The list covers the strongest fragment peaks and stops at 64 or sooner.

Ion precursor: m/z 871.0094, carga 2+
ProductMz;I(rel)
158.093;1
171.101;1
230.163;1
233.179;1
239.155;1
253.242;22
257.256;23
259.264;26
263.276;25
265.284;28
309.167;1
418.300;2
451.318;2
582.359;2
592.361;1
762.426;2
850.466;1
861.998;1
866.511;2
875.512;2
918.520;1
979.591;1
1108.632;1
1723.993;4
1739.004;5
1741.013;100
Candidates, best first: {"[TMTpro]-ISQEIGNLMK[TMTpro]": "probable, 90%"}
Modifications: a TMTpro tag on the N-terminus and a TMTpro tag on K10; Calculated mass: 1740.0101 Da; Bond coverage: 6 of 9; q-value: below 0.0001; Order not shown by the fragments: S2-Q3, G6-L8
Ion assignments: 418.300 = b1 | 451.318 = y1 | 582.359 = y2 | 762.426 = b4 | 861.998 = precursor-H2O^2+ | 866.511 = y5 | 875.512 = b5 | 979.591 = y6 | 1108.632 = y7 | 1741.013 = precursor

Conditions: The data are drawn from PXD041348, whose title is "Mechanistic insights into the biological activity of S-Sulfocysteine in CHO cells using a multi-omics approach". Species of origin: Cricetulus griseus. Experimental condition: run type: fraction series; strain: CHO-K1 GS; material: cells; extract: tryptic peptides, high pH reversed-phase fraction; fraction: fraction 3. Enzyme used for proteolysis: trypsin. Mass spectrometer: timsTOF Pro.